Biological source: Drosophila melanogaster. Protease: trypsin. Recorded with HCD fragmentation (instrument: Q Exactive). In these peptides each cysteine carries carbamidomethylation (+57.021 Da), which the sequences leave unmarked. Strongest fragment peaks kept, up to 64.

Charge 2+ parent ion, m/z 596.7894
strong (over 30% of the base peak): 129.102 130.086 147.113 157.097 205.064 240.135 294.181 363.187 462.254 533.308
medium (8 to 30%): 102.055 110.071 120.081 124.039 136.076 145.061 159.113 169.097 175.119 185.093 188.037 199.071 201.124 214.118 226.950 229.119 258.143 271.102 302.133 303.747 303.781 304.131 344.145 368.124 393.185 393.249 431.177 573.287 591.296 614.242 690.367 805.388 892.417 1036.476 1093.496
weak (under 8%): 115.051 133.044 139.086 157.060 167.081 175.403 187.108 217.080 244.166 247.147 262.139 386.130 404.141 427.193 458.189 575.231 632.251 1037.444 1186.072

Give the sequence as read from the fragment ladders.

The precursor at m/z 596.7894 with charge 2+ has a neutral mass of 1191.564 Da.

y-ion series, C-terminus onward, starting at 19.018 (water plus a proton):
y1 147.113: +128.095 = K
y3 363.187: +216.074 = a gap consistent with D + T, or E + S
y4 462.254: +99.067 = V
y5 591.296: +129.042 = E
y6 690.367: +99.071 = V
y7 805.388: +115.021 = D
y8 892.417: +87.029 = S
y10 1036.476: +144.059 = a gap consistent with G + S
y11 1093.496: +57.020 = G
From the last y ion to the whole peptide (MH+): 99.08 = V

The b series is read from the N-terminus and starts from a proton (1.007):
b 157.097: +156.090 = a gap consistent with R, or G + V
b 214.118: +57.021 = G

The complement of y 892.417 lies 87.04 from b 214.118: S

These singly charged ions give only part of the sequence: VGGSSDVEV[216.074 Da]K.

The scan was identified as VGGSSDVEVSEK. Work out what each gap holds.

The gap of 216.074 is SE, calculated 216.075.
The peptide's calculated mass is 1191.562 Da.

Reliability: secure, 99%
Ions assigned: {"129.102": "a2", "363.187": "y3", "157.097": "b2", "147.113": "y1", "462.254": "y4", "130.086": "y1-NH3", "214.118": "b3", "1093.496": "y11", "591.296": "y5", "690.367": "y6", "229.119": "internal VE", "892.417": "y8", "805.388": "y7", "431.177": "internal SDVE", "169.097": "internal VS-H2O", "302.133": "internal SDV", "344.145": "internal DVE", "258.143": "y2-H2O", "1036.476": "y10", "145.061": "internal GS", "201.124": "internal VE-CO", "573.287": "y5-H2O", "102.055": "imm(E)", "199.071": "internal SE-H2O", "159.113": "internal VS-CO", "187.108": "internal VS", "115.051": "internal GG", "139.086": "b2-H2O", "217.080": "internal SE"}